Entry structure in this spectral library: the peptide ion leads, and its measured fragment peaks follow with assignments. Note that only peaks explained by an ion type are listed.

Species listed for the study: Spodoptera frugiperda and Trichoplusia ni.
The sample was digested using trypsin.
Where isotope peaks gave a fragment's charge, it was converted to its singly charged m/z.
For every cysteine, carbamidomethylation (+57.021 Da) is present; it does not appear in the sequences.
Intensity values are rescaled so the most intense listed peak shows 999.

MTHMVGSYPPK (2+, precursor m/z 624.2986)
• 244.166 ... 202 (y2)
• 341.219 ... 999 (y3)
• 352.144 ... 58 (b3-18)
• 370.154 ... 221 (b3)
• 501.195 ... 63 (b4)
• 747.401 ... 187 (y7)
• 878.440 ... 234 (y8)
• 1015.502 ... 313 (y9)
Confidence: 99%

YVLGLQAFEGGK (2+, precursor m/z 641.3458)
• 120.081 ... 514 (imm(F))
• 129.102 ... 490 (y1-18)
• 136.076 ... 792 (imm(Y))
• 147.112 ... 116 (y1)
• 235.144 ... 999 (a2)
• 261.157 ... 113 (y3)
• 263.139 ... 412 (b2)
• 537.267 ... 138 (y5)
• 608.306 ... 200 (y6)
• 736.371 ... 166 (y7)
• 906.475 ... 460 (y9)
• 1019.550 ... 830 (y10)
Confidence: 99%

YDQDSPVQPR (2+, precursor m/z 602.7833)
• 136.076 ... 586 (imm(Y))
• 175.119 ... 92 (y1)
• 197.129 ... 25 (internal PV)
• 244.093 ... 158 (internal DQ)
• 251.102 ... 235 (a2)
• 255.146 ... 25 (y2-17)
• 272.172 ... 496 (y2)
• 279.098 ... 182 (b2)
• 325.189 ... 76 (internal PVQ)
• 359.120 ... 47 (internal DQD)
• 400.230 ... 181 (y3)
• 407.159 ... 45 (b3)
• 454.734 ... 219 (y8-18(2+))
• 499.302 ... 73 (y4)
• 522.186 ... 42 (b4)
• 591.207 ... 29 (b5-18)
• 596.352 ... 999 (y5)
• 683.383 ... 901 (y6)
• 798.411 ... 812 (y7)
• 909.442 ... 155 (y8-17)
• 926.466 ... 288 (y8)
• 1041.492 ... 268 (y9)
Confidence: 99%

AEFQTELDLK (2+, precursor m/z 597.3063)
• 120.081 ... 454 (imm(F))
• 129.103 ... 54 (y1-18)
• 130.086 ... 34 (y1-17)
• 147.113 ... 120 (y1)
• 173.092 ... 490 (a2)
• 201.087 ... 505 (b2)
• 242.187 ... 32 (y2-18)
• 260.197 ... 378 (y2)
• 276.135 ... 270 (internal FQ)
• 348.156 ... 50 (b3)
• 375.224 ... 153 (y3)
• 377.184 ... 37 (internal FQT)
• 459.210 ... 131 (internal TELD)
• 488.758 ... 67 (y8-17(2+))
• 617.352 ... 208 (y5)
• 700.395 ... 35 (y6-18)
• 718.399 ... 999 (y6)
• 828.447 ... 184 (y7-18)
• 829.432 ... 388 (y7-17)
• 846.458 ... 376 (y7)
• 975.511 ... 66 (y8-18)
• 993.526 ... 871 (y8)
• 1104.563 ... 31 (y9-18)
Confidence: 99%

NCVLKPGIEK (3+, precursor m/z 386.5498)
• 129.103 ... 612 (y1-18)
• 130.086 ... 74 (y1-17)
• 147.113 ... 103 (y1)
• 258.145 ... 85 (y2-18)
• 272.160 ... 94 (y5(2+))
• 275.080 ... 90 (b2)
• 276.155 ... 121 (y2)
• 336.209 ... 102 (y6(2+))
• 392.751 ... 74 (y7(2+))
• 397.210 ... 148 (internal PGIE)
• 446.262 ... 208 (y4)
• 525.303 ... 103 (y5-18)
• 543.315 ... 999 (y5)
• 671.408 ... 198 (y6)
• 784.497 ... 97 (y7)
Confidence: 99%

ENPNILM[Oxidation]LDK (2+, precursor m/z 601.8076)
• 129.103 ... 78 (y1-18)
• 130.086 ... 51 (y1-17)
• 147.113 ... 100 (y1)
• 212.103 ... 183 (internal NP)
• 226.083 ... 195 (b2-18)
• 227.067 ... 39 (b2-17)
• 244.093 ... 95 (b2)
• 262.140 ... 68 (y2)
• 325.187 ... 121 (internal PNI)
• 375.221 ... 77 (y3)
• 458.260 ... 73 (y4-64)
• 471.754 ... 74 (y8-17(2+))
• 522.260 ... 179 (y4)
• 550.265 ... 26 (b5-18)
• 571.343 ... 87 (y5-64)
• 585.307 ... 63 (internal PNILM[Oxidation])
• 635.346 ... 276 (y5)
• 684.429 ... 54 (y6-64)
• 748.427 ... 174 (y6)
• 798.478 ... 58 (y7-64)
• 862.470 ... 211 (y7)
• 895.526 ... 348 (y8-64)
• 942.500 ... 52 (y8-17)
• 959.525 ... 999 (y8)
Confidence: 99%